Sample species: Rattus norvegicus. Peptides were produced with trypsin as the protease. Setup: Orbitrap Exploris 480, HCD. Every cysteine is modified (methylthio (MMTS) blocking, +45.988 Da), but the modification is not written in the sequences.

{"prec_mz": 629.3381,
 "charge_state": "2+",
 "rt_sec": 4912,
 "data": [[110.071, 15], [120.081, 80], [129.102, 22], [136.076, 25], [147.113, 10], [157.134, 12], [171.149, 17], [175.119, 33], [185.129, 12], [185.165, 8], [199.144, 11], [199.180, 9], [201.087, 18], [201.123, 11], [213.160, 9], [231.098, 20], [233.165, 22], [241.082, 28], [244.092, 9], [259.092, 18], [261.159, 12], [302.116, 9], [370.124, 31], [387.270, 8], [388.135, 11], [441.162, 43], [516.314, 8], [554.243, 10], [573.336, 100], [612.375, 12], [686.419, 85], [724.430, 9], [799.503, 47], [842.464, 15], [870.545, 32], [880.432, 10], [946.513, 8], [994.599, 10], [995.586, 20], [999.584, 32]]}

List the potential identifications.
EEEALLGEIVR
Match confidence: high

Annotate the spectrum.
157.134 (internal AL-CO) | 175.119 (y1) | 185.129 (internal AL) | 185.165 (internal IV-CO) | 201.087 (internal EA) | 213.160 (internal IV) | 231.098 (a2) | 241.082 (b2-H2O) | 259.092 (b2) | 370.124 (b3-H2O) | 387.270 (y3) | 388.135 (b3) | 441.162 (b4-H2O) | 516.314 (y4) | 554.243 (b5-H2O) | 573.336 (y5) | 686.419 (y6) | 799.503 (y7) | 870.545 (y8) | 999.584 (y9)